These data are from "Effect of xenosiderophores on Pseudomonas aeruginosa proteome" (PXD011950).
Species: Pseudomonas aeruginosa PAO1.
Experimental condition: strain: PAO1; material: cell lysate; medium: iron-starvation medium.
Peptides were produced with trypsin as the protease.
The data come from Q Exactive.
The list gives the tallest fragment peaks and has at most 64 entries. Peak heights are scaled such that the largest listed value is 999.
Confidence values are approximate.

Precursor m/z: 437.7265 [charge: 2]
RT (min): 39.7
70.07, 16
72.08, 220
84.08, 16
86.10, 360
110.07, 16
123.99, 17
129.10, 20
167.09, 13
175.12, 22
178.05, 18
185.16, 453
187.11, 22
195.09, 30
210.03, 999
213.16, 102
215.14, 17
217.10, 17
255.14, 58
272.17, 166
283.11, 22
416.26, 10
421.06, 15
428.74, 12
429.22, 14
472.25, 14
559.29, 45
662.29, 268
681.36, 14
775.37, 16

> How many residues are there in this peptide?
8 amino acid residues.

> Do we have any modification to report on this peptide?
No, none to report.

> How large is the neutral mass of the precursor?
Taking the proton mass 1.00728 off the m/z and then multiplying by 2 gives 873.438 Da.

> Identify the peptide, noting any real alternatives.
VICSAEPR (confidence 0.99)

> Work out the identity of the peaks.
- a2, 185.16
- imm. L/I, 86.10
- y6, 662.29
- imm. V, 72.08
- y2, 272.17
- b2, 213.16
- y2-NH3, 255.14
- y5, 559.29
- y1, 175.12
- int(IC), 217.10
- y7, 775.37
- imm. P, 70.07
- precursor-NH3++, 429.22
- y4, 472.25